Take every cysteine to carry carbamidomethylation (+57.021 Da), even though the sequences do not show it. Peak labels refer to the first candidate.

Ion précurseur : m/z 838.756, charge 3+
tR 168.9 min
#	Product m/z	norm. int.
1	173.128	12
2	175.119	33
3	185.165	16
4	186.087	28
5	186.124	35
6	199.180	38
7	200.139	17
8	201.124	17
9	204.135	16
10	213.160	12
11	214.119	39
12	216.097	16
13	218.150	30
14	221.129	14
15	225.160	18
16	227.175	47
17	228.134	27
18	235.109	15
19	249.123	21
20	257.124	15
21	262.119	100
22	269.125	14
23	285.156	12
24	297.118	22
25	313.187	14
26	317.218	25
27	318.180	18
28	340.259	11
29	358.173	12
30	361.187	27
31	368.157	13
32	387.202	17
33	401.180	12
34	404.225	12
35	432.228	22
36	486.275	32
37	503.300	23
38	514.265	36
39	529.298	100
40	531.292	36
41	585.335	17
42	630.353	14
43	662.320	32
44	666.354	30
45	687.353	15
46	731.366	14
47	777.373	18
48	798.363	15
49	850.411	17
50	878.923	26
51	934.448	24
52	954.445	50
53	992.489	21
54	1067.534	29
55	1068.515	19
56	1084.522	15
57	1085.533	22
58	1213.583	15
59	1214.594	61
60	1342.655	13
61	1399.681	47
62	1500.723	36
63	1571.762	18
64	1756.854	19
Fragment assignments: {"y2": 218.150, "y3": 317.218, "y5": 529.298, "y6": 666.354, "y8": 954.445, "y9": 1067.534, "y10": 1214.594, "y11": 1342.655, "y12": 1399.681, "y13": 1500.723, "y14": 1571.762, "y16^2": 850.411, "y17": 1756.854, "y17^2": 878.923, "y19^2": 992.489, "b3": 318.180, "b4": 432.228, "b5": 531.292, "b6": 630.353, "y2-H2O": 200.139, "y2-NH3": 201.124, "y14-H2O^2": 777.373, "y18-NH3^2": 934.448, "b5-NH3": 514.265, "a4": 404.225, "a5": 503.300, "internal QG": 186.087, "internal NV-CO": 186.124, "internal NV": 214.119, "internal VQ": 228.134, "internal GGAA": 257.124, "internal FN": 262.119, "internal VQG": 285.156, "internal NVV": 313.187, "internal ATGQ": 358.173, "internal FNV": 361.187}
Likeliest peptide: GLFNVVQGGAATGQFLCQHPDVAK (0.99)
Molecular formula: C111H172N32O33S; Cleavages seen: 17 of 23; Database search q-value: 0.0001; Organism: Taeniopygia guttata

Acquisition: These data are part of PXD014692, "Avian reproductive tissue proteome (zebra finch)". The sample analysed here came from Taeniopygia guttata. Digestion protease: trypsin. Tandem mass spectra were obtained on Q Exactive by means of HCD fragmentation.